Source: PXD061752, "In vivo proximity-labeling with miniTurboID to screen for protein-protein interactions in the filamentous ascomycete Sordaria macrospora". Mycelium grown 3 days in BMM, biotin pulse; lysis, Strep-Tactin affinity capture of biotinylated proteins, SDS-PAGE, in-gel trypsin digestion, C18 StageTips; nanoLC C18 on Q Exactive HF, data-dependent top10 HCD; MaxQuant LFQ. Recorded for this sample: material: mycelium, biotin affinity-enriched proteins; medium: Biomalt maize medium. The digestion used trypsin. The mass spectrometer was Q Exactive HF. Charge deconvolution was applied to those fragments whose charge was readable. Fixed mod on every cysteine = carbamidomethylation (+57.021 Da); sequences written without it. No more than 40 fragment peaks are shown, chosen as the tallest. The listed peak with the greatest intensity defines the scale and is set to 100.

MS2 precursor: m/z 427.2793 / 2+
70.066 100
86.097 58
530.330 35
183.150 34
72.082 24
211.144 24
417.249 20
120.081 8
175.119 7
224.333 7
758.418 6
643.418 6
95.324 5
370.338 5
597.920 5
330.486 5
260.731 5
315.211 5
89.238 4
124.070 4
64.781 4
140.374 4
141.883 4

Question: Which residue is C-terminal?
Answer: R = arginine.

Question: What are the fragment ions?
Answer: y_1 (175.119) | y_3 (417.249) | y_4 (530.330) | y_5 (643.418) | b_2 (211.144) | a_2 (183.150) | Imm-P (70.066) | Imm-L/I (86.097)

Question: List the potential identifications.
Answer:
1. LPLLLER [probable]